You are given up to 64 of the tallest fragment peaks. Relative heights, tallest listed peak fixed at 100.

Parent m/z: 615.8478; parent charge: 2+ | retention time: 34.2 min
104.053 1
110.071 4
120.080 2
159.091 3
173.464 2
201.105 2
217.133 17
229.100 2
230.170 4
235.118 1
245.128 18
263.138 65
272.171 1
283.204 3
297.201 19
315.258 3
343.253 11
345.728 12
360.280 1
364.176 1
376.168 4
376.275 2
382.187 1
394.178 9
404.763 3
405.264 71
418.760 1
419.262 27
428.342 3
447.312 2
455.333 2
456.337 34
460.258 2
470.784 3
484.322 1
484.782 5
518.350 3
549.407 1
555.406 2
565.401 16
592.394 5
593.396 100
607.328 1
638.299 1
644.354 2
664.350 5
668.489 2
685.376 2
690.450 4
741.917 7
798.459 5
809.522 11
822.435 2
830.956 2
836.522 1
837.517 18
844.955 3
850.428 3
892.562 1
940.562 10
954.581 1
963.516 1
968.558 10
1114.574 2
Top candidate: [TMT6plex]-LLHPFMPF, probability 0.98
Mods: a TMT 6/10/11-plex tag on the N-terminus
Explained intensity: 67%
Backbone bonds with an ion: 6 of 7
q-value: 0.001
Neutral mass: 1229.681 Da
Order taken from the database: P7-F8
Interpreted peaks: 263.138: y2, 394.178: y3, 638.299: y5, 343.253: b1, 456.337: b2, 593.396: b3, 690.450: b4, 345.728: b4(2+), 837.517: b5, 419.262: b5(2+), 968.558: b6, 484.782: b6(2+), 245.128: y2-18, 376.168: y3-18, 315.258: a1, 428.342: a2, 565.401: a3, 809.522: a5, 940.562: a6, 607.328: precursor-17(2+), 201.105: int MP-28, 229.100: int MP, 235.118: int HP, 382.187: int HPF, 104.053: imm(M), 110.071: imm(H), 120.080: imm(F), 230.170: whole tag

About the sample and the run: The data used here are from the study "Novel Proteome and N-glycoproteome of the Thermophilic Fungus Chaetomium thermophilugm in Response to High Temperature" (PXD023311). In terms of species, the sample is from Thermochaetoides thermophila. The sample: strain: CGMCC 3.17990; material: mycelium; medium: CCM medium; time: 3 days growth; temperature: 30, 50 and 55 °C mixed in one TMT set; fraction: 15. Proteolysis was carried out with trypsin. Spectra from Q Exactive Plus, fragmentation method HCD.